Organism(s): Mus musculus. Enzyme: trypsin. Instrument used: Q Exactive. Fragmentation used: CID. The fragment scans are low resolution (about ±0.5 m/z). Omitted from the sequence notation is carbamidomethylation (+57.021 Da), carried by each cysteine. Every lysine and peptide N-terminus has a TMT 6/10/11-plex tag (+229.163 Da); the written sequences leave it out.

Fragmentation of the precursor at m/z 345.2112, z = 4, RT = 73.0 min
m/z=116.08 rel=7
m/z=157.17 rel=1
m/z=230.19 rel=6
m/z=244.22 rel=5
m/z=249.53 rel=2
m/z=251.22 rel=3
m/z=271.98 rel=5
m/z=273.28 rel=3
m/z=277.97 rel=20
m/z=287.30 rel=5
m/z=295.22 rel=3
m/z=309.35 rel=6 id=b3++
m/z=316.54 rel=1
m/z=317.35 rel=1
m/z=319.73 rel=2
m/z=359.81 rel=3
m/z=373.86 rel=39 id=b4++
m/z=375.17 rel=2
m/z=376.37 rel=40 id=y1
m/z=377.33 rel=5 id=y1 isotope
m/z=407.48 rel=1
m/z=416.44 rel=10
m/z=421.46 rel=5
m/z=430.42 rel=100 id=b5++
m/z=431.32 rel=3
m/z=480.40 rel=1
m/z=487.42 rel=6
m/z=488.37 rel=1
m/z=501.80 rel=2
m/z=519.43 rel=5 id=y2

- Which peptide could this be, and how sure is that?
  * HIHELE(me)K (90%)